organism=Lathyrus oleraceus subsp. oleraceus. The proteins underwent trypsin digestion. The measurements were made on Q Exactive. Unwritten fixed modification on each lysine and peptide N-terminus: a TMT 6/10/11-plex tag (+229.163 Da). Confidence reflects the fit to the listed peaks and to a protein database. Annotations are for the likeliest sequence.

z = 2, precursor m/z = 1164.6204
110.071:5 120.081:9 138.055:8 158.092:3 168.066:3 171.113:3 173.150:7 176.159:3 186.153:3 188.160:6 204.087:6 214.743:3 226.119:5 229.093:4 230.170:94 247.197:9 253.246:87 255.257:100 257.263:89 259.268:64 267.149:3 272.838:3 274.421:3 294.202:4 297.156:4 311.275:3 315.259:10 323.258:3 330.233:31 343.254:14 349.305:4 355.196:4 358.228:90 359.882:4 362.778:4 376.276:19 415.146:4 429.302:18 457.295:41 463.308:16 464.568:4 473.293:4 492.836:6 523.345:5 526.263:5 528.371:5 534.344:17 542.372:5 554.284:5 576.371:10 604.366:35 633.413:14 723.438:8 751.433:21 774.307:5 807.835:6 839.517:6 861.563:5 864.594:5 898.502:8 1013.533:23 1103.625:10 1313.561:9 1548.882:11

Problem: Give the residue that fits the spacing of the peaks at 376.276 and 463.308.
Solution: The residue matching the gap of 87.032 is serine (S), residue mass 87.032.

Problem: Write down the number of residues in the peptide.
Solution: Peptide length = 17 residues.

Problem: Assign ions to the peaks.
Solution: 376.276 = y1; 463.308 = y2; 534.344 = y3; 633.413 = y4; 1103.625 = y9; 358.228 = b1; 457.295 = b2; 604.366 = b3; 751.433 = b4; 898.502 = b5; 1013.533 = b6; 330.233 = a1; 429.302 = a2; 576.371 = a3; 723.438 = a4; 229.093 = int. GNG; 120.081 = immonium F; 230.170 = tag ion

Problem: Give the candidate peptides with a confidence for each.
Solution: QVFFFDPDGNGLEVASK (99%)

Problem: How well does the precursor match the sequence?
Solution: Expected m/z 1164.6174; deviation +2.5 ppm.

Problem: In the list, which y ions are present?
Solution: y1, y2, y3, y4 and y9.